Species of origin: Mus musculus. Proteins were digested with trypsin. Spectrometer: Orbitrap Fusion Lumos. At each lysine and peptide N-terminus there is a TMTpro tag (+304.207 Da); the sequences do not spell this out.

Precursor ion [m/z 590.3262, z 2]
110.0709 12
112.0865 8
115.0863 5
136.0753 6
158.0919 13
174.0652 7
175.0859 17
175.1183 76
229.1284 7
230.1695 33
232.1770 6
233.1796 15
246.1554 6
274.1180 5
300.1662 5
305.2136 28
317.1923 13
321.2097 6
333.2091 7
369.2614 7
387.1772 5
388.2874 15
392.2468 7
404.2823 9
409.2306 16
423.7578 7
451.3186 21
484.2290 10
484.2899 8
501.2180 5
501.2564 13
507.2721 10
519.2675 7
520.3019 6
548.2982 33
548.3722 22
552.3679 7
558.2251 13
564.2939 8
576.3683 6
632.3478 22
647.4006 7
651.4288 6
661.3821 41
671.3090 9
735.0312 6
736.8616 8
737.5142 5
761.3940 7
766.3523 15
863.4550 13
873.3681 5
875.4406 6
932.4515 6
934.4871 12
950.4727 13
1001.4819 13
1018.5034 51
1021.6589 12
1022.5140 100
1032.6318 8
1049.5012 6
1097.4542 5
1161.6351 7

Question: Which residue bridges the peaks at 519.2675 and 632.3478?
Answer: The residue mass of leucine or isoleucine (L/I) is 113.0841, which matches the gap of 113.0803.

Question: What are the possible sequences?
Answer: NELW(+15.99)AAR
ID confidence: 90%

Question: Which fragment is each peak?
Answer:
175.1183 → y1
661.3821 → b3
548.2982 → b2
305.2136 → whole tag
632.3478 → y5
158.0919 → y1-NH3
501.2564 → y4-H2O
317.1923 → y3
863.4550 → b4
934.4871 → b5
112.0865 → imm. R-NH3
229.1284 → y2-NH3
761.3940 → y6
519.2675 → y4
246.1554 → y2
520.3019 → a2
300.1662 → y3-NH3

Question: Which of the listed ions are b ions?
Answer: b2, b3, b4 and b5.

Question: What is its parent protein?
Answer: Probable D-lactate dehydrogenase, mitochondrial (Ldhd, Q7TNG8), residues 341 to 347.